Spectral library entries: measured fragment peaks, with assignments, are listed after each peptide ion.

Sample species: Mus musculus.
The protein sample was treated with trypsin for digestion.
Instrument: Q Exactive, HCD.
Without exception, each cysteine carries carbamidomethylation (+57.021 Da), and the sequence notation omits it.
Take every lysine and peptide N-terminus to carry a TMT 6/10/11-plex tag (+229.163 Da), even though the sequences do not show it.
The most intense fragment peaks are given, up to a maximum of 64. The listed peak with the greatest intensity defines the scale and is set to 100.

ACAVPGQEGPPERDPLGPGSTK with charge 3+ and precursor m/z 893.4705
(106.72,5)
(149.04,25)
(156.48,6)
(160.21,6)
(160.54,6)
(167.06,7)
(189.66,6)
(214.39,6)
(225.04,11)
(230.17,100) [tag ion]
(232.07,6) [internal CA]
(239.09,22)
(240.10,6)
(273.21,30) [a1]
(281.05,7)
(285.01,28)
(299.06,40)
(301.21,37) [b1]
(321.17,6)
(331.83,6)
(355.07,60)
(357.07,6)
(359.03,14)
(376.28,38) [y1]
(461.24,50) [b2]
(489.32,6)
(503.03,7)
(504.08,6)
(504.28,31) [a3]
(521.20,6)
(532.27,76) [b3]
(534.27,6)
(564.36,6) [y3]
(573.04,7)
(588.34,8)
(589.88,7)
(603.35,30) [a4]
(628.86,8) [y10^2+]
(629.37,11) [y10^2+ 13C]
(631.34,90) [b4]
(652.31,6)
(718.43,23) [y5]
(775.45,10) [y6]
(776.45,21)
(801.96,7)
(818.95,22) [y14^2+]
(819.45,42) [y14^2+ 13C]
(847.41,11) [b14^2+]
(847.91,24)
(879.12,8)
(887.80,7) [prec-NH3^3+]
(913.47,8) [b7]
(969.48,7)
(984.39,7)
(985.59,36) [y8]
(987.51,10)
(1025.03,31)
(1063.49,10)
(1064.48,13)
(1201.85,7)
(1262.14,12)
(2174.15,8)
(2584.30,7)
(2664.35,10)
Estimated confidence: confident, 99%

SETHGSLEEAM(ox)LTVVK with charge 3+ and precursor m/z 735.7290
(101.07,8)
(102.06,5) [imm E]
(110.07,38) [imm H]
(120.08,6)
(136.08,10)
(138.05,5)
(141.07,11)
(158.09,7)
(173.13,5)
(173.15,6)
(175.16,5)
(176.16,5)
(186.15,6)
(188.16,7)
(230.17,100) [tag ion]
(293.18,35)
(313.24,5)
(315.26,8)
(317.20,5) [b1]
(328.68,7)
(342.68,11) [b4^2+]
(343.25,12)
(358.69,6)
(371.19,19) [b5^2+]
(376.28,82) [y1]
(400.71,6)
(405.70,22) [b6-H2O^2+]
(414.71,27) [b6^2+]
(422.72,5)
(434.76,7)
(446.24,9) [b2]
(448.24,5)
(462.24,6) [b7-H2O^2+]
(471.25,5) [b7^2+]
(471.75,6) [b7^2+ 13C]
(472.30,11)
(475.34,34) [y2]
(487.31,11)
(504.33,29)
(535.77,22) [b8^2+]
(547.29,11) [b3]
(574.41,15) [y3]
(587.32,25)
(591.28,6) [b9-H2O^2+]
(593.32,8)
(600.29,26) [b9^2+]
(617.42,9)
(635.81,20) [b10^2+]
(639.36,16)
(656.36,5) [a4]
(675.46,22) [y4]
(684.35,11) [b4]
(709.32,7) [b11^2+]
(716.37,19)
(728.45,22)
(729.89,7)
(788.54,9) [y5]
(828.41,8) [b6]
(844.42,22)
(885.53,5)
(887.47,6)
(915.46,33) [b15^2+]
(1028.54,6)
(1085.57,6)
Estimated confidence: probable, 90%

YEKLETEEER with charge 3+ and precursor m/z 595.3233
(102.06,11) [imm E]
(107.05,6)
(110.07,21)
(112.09,12) [imm R-NH3]
(115.09,7)
(116.07,17)
(136.08,12) [imm Y]
(158.09,21) [y1-NH3]
(158.12,24)
(173.15,6)
(175.12,80) [y1]
(175.16,8)
(176.16,9)
(186.08,10)
(188.13,11)
(188.16,13)
(230.17,100) [tag ion]
(269.12,10)
(286.15,21) [y2-H2O]
(287.14,8) [y2-NH3]
(301.24,9)
(304.16,63) [y2]
(329.24,29)
(365.24,7) [a1]
(376.28,22)
(393.23,10) [b1]
(426.27,7)
(428.31,26)
(431.73,6)
(433.21,10) [y3]
(440.27,11) [b3^2+]
(458.28,6)
(461.23,6)
(465.79,9)
(466.24,6)
(470.24,24)
(476.24,13)
(482.24,6)
(485.25,10)
(491.25,22)
(496.81,11) [b4^2+]
(499.35,13)
(500.25,35)
(516.37,10)
(522.28,8) [b2]
(547.34,8)
(561.34,19) [b5^2+]
(565.81,9)
(611.86,15) [b6^2+]
(613.39,15)
(640.36,6)
(662.38,10)
(663.30,11) [y5]
(667.37,6) [b7-H2O^2+]
(676.38,14) [b7^2+]
(676.88,21) [b7^2+ 13C]
(726.90,10)
(740.90,14) [b8^2+]
(805.42,10) [b9^2+]
(813.42,5)
(813.92,20)
(814.92,23)
(1033.58,5)
(1469.70,7)
Estimated confidence: confident, 99%

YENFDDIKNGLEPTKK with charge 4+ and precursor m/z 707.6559
(102.06,6) [imm E]
(110.07,14)
(120.08,13) [imm F]
(136.08,13) [imm Y]
(157.13,3)
(158.14,7)
(173.15,4)
(175.12,9)
(176.16,4)
(188.16,6)
(201.12,3)
(230.17,100) [tag ion]
(248.18,4)
(376.28,38) [y1]
(386.26,7)
(393.23,12) [b1]
(451.73,5)
(465.82,3)
(466.32,49) [y4^2+]
(470.24,3)
(489.36,8)
(494.23,3)
(494.28,6) [a2]
(505.32,2)
(508.27,3)
(521.24,3)
(522.28,10) [b2]
(530.84,3) [y5^2+]
(543.24,3)
(576.41,2)
(600.05,3)
(603.40,7)
(605.39,3)
(605.73,30) [y10^3+]
(606.78,3)
(607.29,3)
(615.89,6) [y7^2+]
(636.32,9) [b3]
(638.73,2)
(644.07,10) [y11^3+]
(644.74,7)
(673.41,3)
(703.41,3) [prec-NH3^4+]
(704.15,7)
(774.50,11)
(799.42,2) [b9^2+]
(829.52,10)
(867.48,7)
(870.47,3)
(884.54,6)
(884.82,6)
(884.97,3)
(885.82,9)
(887.54,7)
(890.49,7)
(890.83,13)
(891.17,27)
(898.42,18) [b5]
(931.63,24) [y4]
(939.47,6)
(948.99,10) [b12^2+]
(1013.44,34) [b6]
(1251.67,3)
(1257.19,3)
Estimated confidence: confident, 99%

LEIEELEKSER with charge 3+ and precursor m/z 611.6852
(102.06,16) [imm E]
(110.07,6)
(112.09,8) [imm R-NH3]
(115.09,6)
(116.07,8)
(120.08,4)
(136.08,4)
(157.11,4) [y1-H2O]
(157.13,4)
(158.09,11) [y1-NH3]
(158.14,4)
(159.13,4)
(173.15,4)
(175.12,68) [y1]
(176.16,5)
(186.15,6)
(188.16,11)
(197.13,5)
(215.14,7) [internal EI-CO]
(230.17,100) [tag ion]
(243.13,9) [internal EI]
(285.01,4)
(293.18,14)
(313.24,6)
(315.26,15) [a1]
(343.25,23) [b1]
(355.07,5)
(374.73,15) [y4^2+]
(376.28,10)
(391.19,4) [y3]
(444.30,8) [a2]
(445.30,4) [internal KS]
(458.28,4)
(472.30,39) [b2]
(487.31,5) [internal EK]
(495.79,21) [y6^2+]
(560.31,15) [y7^2+]
(585.38,24) [b3]
(606.35,4)
(624.84,4) [y8^2+]
(681.38,9) [y9^2+]
(688.42,4)
(708.43,4)
(714.43,27) [b4]
(721.93,7) [b8^2+]
(731.43,6) [y4-NH3]
(745.90,5) [y10^2+]
(765.95,5)
(802.44,8)
(815.48,7) [a5]
(815.97,5)
(816.47,8) [a5 13C]
(817.46,5)
(829.45,5)
(829.96,16)
(837.96,8)
(838.46,26)
(839.47,41)
(843.47,29) [b5]
(956.56,7) [b6]
(1085.60,7) [b7]
(1102.61,3)
(1518.79,5)
(1522.80,8)
Estimated confidence: confident, 99%